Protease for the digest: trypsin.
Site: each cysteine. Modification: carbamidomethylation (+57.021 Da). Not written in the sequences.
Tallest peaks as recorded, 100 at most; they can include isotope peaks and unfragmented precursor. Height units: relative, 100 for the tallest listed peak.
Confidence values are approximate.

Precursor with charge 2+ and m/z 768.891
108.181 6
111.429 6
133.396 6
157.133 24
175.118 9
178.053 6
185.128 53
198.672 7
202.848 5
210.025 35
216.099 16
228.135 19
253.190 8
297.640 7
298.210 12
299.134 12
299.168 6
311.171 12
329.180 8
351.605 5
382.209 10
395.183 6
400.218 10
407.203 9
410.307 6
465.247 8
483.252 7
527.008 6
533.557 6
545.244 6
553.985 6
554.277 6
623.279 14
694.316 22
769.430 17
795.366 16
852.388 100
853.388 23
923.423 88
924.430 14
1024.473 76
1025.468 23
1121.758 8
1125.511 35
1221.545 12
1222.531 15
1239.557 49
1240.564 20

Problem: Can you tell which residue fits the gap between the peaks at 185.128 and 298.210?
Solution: Gap of 113.082 observed, consistent with residue mass 113.084 for leucine or isoleucine (L/I).

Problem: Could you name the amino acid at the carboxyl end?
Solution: R, arginine.

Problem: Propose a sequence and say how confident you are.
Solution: IAINTTAGTASEMTR
Conf.: 0.99
Competing matches: none

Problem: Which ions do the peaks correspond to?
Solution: 175.118 y1 +R; 407.203 y3 +MT; 623.279 y5 +SE; 694.316 y6 +A; 795.366 y7 +T; 852.388 y8 +G; 923.423 y9 +A; 1024.473 y10 +T; 1125.511 y11 +T; 1239.557 y12 +N; 185.128 b2 +IA; 298.210 b3 +I; 1221.545 y12-H2O; 1222.531 y12-NH3; 157.133 a2; 216.099 int. NT; 228.135 int. IN; 311.171 int. INT-H2O; 329.180 int. INT; 400.218 int. AINT; 853.388 y8 isotope; 924.430 y9 isotope; 1025.468 y10 isotope; 1240.564 y12 isotope

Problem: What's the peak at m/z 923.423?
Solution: It is y9 at m/z 923.423: the last 9 residues (AGTASEMTR), charge 1+.

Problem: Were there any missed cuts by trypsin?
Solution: There are none.